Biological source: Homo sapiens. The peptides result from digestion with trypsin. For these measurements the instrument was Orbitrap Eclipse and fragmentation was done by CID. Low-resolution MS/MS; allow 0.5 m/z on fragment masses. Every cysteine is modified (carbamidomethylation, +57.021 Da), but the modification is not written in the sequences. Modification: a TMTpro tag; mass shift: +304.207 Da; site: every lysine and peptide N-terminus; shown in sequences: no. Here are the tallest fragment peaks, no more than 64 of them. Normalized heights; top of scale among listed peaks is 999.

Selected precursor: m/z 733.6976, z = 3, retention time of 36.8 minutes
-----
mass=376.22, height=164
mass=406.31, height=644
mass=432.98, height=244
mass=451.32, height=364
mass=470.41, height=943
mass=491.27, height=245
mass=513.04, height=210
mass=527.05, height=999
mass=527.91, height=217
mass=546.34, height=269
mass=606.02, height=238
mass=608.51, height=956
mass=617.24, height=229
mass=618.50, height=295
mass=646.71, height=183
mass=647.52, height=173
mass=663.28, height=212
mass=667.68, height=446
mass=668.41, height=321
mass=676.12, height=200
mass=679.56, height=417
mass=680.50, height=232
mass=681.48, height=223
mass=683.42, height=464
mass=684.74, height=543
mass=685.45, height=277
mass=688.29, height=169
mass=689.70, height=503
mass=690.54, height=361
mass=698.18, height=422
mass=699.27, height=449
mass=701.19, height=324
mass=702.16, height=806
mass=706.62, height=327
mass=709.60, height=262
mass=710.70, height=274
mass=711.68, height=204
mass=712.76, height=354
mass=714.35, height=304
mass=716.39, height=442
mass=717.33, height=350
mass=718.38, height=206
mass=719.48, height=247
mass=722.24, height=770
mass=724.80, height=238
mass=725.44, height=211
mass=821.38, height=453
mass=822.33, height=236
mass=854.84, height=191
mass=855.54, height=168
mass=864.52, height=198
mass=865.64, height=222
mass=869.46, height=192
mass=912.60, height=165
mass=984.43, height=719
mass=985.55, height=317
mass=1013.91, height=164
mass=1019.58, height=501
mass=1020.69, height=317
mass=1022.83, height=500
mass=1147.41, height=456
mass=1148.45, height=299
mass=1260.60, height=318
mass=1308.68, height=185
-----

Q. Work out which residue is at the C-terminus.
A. Arginine (R).

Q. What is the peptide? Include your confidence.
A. LQHQQLYYSQDDSNR
Match confidence: very high

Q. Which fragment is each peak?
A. 376.22 (y3); 406.31 (b4++); 470.41 (b5++); 491.27 (y4); 527.05 (b6++); 546.34 (b2); 606.02 (y5); 608.51 (b7++); 683.42 (b3); 689.70 (b8++); 821.38 (y7); 822.33 (y7 iso1); 854.84 (b11++); 912.60 (b12++); 984.43 (y8); 985.55 (y8 iso1); 1147.41 (y9); 1148.45 (y9 iso1); 1260.60 (y10)

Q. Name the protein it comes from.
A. Plakophilin-4 (PKP4, Q99569), residues 1109 to 1123.

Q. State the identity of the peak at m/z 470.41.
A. m/z 470.41 is assigned as b5++, that is, the first 5 residues (LQHQQ), charge 2+.

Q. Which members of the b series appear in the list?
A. b2, b3, b4, b5, b6, b7, b8, b11 and b12.

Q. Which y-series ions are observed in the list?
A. y3, y4, y5, y7, y8, y9 and y10.